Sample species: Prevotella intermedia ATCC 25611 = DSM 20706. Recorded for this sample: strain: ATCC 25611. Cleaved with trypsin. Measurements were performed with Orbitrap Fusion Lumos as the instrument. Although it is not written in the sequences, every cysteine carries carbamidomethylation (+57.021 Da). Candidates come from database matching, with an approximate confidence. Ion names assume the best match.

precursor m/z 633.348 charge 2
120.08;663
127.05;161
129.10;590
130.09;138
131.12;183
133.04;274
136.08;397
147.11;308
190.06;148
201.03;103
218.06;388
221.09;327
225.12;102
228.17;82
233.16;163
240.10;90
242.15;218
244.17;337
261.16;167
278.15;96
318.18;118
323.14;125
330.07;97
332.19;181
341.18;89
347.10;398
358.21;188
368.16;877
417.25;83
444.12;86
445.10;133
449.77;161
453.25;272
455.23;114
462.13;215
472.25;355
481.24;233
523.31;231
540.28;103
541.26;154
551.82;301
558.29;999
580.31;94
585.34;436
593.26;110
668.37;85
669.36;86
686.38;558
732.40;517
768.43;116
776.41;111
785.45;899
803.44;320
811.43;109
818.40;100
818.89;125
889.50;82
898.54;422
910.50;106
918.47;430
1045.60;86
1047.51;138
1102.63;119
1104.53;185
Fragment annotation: 147.11 is y1+, 261.16 is y2+, 332.19 is y3+, 558.29 is y5+, 686.38 is y6+, 785.45 is y7+, 898.54 is y8+, 449.77 is y8++, 1045.60 is y9+, 523.31 is y9++, 1102.63 is y10+, 551.82 is y10++, 221.09 is b2+, 368.16 is b3+, 481.24 is b4+, 580.31 is b5+, 129.10 is y1-H2O+, 130.09 is y1-NH3+, 540.28 is y5-H2O+, 541.26 is y5-NH3+, 668.37 is y6-H2O+, 669.36 is y6-NH3+, 768.43 is y7-NH3+, 453.25 is a4+, 228.17 is int VK, 318.18 is int GFI, 417.25 is int GFIV, 120.08 is Imm-F, 136.08 is Imm-Y
Peptide matches:
#1 YGFIVKPEANK (near certain)
Modified residues: none | Elemental formula: C60H92N14O16 | Calculated monoisotopic mass: 1264.6816 Da | Share of listed intensity explained: 56% | Bonds covered: 9 of 10 | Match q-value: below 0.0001 | Protein match: Large ribosomal subunit protein uL23 (rplW, A0A2A6ED28) | Location: 74-84 | Taxon: Prevotella intermedia | Stretches of unproven order: P7-E8
Another precursor seems to contribute: CGEDAFINNPK [z=2] - 218.06 is b2+, 244.17 is y2+, 347.10 is b3+, 358.21 is y3+, 462.13 is b4+, 472.25 is y4+, 585.34 is y5+, 732.40 is y6+, 803.44 is y7+, 918.47 is y8+, 1047.51 is y9+, 1104.53 is y10+